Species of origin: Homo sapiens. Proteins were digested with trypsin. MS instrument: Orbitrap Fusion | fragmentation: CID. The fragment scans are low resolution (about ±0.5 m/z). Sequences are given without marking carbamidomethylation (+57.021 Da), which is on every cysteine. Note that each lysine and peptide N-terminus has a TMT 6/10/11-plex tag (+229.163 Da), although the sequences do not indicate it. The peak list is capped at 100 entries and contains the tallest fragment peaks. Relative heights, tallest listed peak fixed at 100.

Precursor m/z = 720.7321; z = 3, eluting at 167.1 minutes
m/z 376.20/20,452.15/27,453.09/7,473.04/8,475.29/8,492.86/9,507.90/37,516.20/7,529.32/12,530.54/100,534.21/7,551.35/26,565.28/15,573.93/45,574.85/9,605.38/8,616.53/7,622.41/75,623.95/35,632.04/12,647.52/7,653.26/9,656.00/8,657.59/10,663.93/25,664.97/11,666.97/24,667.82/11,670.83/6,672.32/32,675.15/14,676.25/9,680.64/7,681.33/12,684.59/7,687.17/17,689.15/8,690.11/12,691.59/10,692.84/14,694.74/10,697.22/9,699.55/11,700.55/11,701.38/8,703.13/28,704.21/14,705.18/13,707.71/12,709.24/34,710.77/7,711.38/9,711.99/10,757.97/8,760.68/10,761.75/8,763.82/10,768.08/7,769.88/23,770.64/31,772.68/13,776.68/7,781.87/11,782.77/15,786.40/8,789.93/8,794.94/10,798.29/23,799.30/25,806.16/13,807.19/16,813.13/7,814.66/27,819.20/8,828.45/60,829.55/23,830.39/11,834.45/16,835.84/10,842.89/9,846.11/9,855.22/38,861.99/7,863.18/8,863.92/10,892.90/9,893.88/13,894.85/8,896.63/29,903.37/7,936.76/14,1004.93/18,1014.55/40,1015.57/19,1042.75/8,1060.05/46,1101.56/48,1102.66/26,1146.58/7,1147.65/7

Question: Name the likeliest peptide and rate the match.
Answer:
1. GLEWLWSPQIVGLYNR (confidence 99%)

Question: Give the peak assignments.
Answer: y3 = 452.15; y4 = 565.28; y5 = 622.41; y7 = 834.45; y9^2+ = 530.54; y10 = 1146.58; y10^2+ = 573.93; y11^2+ = 666.97; b3 = 529.32; b5 = 828.45; b6 = 1014.55; b6^2+ = 507.90; b7 = 1101.56; b9^2+ = 663.93; b11^2+ = 769.88; b13^2+ = 855.22; y3 isotope = 453.09; b5 isotope = 829.55; b6 isotope = 1015.57; b7 isotope = 1102.66

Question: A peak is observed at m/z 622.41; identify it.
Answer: Identity of m/z 622.41: y5 - the last 5 residues (GLYNR), charge 1+.

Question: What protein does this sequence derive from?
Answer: Plakophilin-3 (PKP3, Q9Y446), residues 598 to 613.

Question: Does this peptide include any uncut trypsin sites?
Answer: No.